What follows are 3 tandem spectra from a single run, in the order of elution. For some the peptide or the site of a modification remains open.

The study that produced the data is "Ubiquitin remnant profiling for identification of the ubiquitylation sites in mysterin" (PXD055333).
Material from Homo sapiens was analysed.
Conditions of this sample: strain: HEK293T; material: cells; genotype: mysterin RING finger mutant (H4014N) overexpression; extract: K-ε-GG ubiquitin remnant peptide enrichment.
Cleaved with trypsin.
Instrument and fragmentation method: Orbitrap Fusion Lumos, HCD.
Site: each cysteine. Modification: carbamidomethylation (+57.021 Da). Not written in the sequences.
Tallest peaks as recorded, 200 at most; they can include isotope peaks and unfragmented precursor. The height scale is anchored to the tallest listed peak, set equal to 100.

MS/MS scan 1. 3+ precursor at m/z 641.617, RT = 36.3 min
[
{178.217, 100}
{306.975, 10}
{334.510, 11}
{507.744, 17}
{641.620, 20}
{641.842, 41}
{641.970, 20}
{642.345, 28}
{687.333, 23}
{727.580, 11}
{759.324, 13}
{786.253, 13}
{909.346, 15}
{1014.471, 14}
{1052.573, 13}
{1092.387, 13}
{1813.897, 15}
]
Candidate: YK[+114.0429]DDADSPTEDGDKPR (prob. 0.60) / something else (prob. 0.40)
Explained peaks: y6+ = 687.333, y9+ = 1014.471, y9++ = 507.744, b7+ = 909.346

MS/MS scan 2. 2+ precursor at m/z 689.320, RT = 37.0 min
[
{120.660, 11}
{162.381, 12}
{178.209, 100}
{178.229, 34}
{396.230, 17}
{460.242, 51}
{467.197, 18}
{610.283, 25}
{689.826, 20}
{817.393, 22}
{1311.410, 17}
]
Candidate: SACK[+114.0429]EDIPSEK (prob. 0.90)
Formula: C55H92N16O23S
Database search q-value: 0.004
Protein: Astrocytic phosphoprotein PEA-15 (PEA15, Q15121)
Explained peaks: y4+ = 460.242, y7+ = 817.393, y9++ = 610.283

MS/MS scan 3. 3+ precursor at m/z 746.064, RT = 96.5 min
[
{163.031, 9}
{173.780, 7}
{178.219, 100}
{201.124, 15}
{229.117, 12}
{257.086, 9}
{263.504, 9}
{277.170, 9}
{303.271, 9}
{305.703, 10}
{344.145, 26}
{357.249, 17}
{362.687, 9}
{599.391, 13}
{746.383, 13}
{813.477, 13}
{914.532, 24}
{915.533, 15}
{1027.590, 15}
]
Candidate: LDDLFLESFEITDVK[+114.0429]PLK (prob. 0.90)
Formula: C103H162N22O33
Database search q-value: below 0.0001
Protein: RNA-binding protein PNO1 (PNO1, Q9NRX1)
Explained peaks: y3+ = 357.249, y4+ = 599.391, y6+ = 813.477, y7+ = 914.532, b2+ = 229.117, b3+ = 344.145, a2+ = 201.124, y7+ iso1 = 915.533